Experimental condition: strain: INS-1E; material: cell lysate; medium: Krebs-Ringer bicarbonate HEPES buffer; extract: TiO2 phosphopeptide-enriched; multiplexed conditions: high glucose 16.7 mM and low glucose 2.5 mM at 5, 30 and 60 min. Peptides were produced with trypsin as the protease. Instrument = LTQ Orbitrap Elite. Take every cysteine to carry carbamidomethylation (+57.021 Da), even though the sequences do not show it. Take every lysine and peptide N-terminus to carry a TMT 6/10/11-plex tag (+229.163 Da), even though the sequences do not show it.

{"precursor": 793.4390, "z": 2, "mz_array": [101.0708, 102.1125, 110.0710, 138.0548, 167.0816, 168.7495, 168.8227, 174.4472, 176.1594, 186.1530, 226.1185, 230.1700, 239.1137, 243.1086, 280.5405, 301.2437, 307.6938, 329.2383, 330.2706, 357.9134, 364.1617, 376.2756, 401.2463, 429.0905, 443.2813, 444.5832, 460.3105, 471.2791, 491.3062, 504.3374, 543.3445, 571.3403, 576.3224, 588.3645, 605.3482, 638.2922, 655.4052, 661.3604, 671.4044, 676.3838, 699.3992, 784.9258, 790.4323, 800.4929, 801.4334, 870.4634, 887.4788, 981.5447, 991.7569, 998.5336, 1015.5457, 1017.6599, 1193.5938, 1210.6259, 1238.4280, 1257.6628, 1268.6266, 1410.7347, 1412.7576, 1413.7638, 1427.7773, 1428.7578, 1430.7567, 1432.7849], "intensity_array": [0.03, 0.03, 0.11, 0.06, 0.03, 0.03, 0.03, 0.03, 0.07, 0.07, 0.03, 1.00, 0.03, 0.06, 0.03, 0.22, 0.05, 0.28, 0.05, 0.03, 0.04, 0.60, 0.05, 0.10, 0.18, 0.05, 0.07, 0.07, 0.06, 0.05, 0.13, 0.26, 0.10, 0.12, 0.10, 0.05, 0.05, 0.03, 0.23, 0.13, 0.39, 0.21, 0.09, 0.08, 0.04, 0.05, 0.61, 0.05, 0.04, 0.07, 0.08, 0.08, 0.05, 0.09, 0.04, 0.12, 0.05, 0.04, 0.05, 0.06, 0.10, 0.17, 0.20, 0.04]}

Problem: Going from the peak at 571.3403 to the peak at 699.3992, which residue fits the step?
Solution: Here the gap is 128.0589, a match for glutamine (Q) with its residue mass of 128.0586.

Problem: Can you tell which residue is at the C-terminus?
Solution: The residue is lysine (K).

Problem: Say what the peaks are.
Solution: whole tag at 230.1700 | y6 at 887.4788 | y1 at 376.2756 | b4 at 699.3992 | b1 at 329.2383 | b3 at 571.3403 | a4 at 671.4044 | a1 at 301.2437 | prec-NH3++ at 784.9258 | b2 at 443.2813 | a3 at 543.3445 | y4 at 676.3838 | y3 at 605.3482 | y5 at 790.4323 | y7 at 1015.5457 | y2 at 491.3062 | NQ internal at 243.1086 | y6-NH3 at 870.4634 | b7 at 981.5447 | b9-NH3 at 1193.5938 | immonium Q at 101.0708 | QP internal at 226.1185

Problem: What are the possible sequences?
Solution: VNQQPNANDK
Confidence: 0.99
Alternative assignments: nothing close

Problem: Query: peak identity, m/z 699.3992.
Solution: The m/z 699.3992 peak is b4, meaning the first 4 residues (VNQQ), charge 1+.